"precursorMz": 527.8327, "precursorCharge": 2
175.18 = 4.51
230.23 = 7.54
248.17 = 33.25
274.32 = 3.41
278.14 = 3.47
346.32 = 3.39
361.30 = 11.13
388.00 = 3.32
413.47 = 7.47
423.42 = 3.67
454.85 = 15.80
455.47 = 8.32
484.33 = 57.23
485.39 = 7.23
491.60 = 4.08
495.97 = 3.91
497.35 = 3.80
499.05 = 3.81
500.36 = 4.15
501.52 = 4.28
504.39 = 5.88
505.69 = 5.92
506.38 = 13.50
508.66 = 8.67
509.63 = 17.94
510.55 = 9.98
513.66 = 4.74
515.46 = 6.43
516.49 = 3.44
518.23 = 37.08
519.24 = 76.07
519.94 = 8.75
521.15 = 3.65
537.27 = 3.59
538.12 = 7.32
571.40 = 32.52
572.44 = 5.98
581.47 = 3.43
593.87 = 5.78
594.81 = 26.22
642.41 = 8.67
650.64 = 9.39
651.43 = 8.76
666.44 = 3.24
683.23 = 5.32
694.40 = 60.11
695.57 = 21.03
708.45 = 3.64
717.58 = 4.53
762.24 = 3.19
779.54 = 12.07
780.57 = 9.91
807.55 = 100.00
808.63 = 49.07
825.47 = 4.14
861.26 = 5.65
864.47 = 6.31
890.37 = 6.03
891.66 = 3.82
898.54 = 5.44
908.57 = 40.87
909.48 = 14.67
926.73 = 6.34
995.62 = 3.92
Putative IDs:
1) RVVEPLITK (probable)
Molecular formula: C48H87N13O13 | Calculated monoisotopic mass: 1053.6546 Da | Precursor error: -3.6 ppm | Intensity explained: 63% | Cleavages seen: 6 of 8 | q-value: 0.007 | Precursor neutral mass: 1053.651 Da
Peak annotations: 230.23 y2-18, 248.17 y2, 361.30 y3, 454.85 b8^2, 484.33 b4, 485.39 b4 isotope, 519.24 parent-18^2, 571.40 y5, 572.44 y5 isotope, 581.47 b5, 666.44 a6, 694.40 b6, 695.57 b6 isotope, 779.54 a7, 807.55 b7, 808.63 b7 isotope, 898.54 y8, 908.57 b8, 909.48 b8 isotope

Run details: Digestion protease: trypsin. Fragment m/z values are accurate only to about 0.5.